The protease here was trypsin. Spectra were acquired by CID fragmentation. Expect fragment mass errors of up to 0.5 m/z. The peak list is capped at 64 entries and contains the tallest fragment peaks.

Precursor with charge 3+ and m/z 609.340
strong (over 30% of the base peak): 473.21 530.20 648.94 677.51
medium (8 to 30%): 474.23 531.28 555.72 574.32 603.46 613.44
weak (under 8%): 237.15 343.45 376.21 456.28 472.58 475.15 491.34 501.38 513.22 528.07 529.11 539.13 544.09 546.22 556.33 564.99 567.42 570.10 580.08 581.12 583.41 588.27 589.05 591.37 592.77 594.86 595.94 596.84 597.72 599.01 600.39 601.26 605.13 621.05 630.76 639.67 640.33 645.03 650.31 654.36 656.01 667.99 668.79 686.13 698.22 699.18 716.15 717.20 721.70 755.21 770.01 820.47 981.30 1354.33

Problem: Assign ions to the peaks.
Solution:
376.21	y1+
473.21	y2+
237.15	y2++
530.20	y3+
716.15	y5+
755.21	b6+
491.34	b8++
613.44	b10++
648.94	b11++
677.51	b12++
639.67	b11-H2O++
555.72	b9++ or y9-H2O++
603.46	parent-H2O+++
474.23	y2+ iso1
531.28	y3+ iso1

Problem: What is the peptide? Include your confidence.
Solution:
- (tmt)-LLGGQGPEEDAGPK(tmt) 0.99